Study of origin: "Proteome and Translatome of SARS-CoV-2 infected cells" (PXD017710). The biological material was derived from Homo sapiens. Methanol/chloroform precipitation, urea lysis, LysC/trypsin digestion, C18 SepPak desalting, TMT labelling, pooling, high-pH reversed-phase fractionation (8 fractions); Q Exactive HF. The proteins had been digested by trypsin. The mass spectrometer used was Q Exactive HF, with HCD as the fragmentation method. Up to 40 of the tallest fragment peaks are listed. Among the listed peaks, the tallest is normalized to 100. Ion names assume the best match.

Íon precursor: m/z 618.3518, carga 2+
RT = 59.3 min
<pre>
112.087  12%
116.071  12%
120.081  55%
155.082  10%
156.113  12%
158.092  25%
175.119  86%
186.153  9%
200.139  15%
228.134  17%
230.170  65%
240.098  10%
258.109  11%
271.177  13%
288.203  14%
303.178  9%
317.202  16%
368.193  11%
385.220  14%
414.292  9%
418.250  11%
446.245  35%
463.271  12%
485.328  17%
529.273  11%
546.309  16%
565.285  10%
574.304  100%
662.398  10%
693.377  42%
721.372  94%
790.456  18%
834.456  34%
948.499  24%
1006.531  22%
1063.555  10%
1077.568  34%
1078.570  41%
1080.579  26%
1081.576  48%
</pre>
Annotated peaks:
mz,ion
112.09,imm. R-NH3
120.08,imm. F
158.09,y1-NH3
175.12,y1
200.14,IN-CO internal
228.13,IN internal
230.17,whole tag
240.10,EQ-H2O internal
258.11,EQ internal
271.18,y2-NH3
288.20,y2
317.20,b1
385.22,y3-NH3
418.25,a2
446.25,b2
546.31,a3
574.30,b3
662.40,y5
693.38,a4
721.37,b4
790.46,y6
834.46,b5
948.50,b6
Proposed peptide: [TMT6plex]-SEQFINLR [0.99]
Elemental formula: C52[13C]4H91N14[15N]O16; Precursor mass error: +1.4 ppm; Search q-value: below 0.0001; Protein's organism: Homo sapiens; Measured neutral mass: 1234.689 Da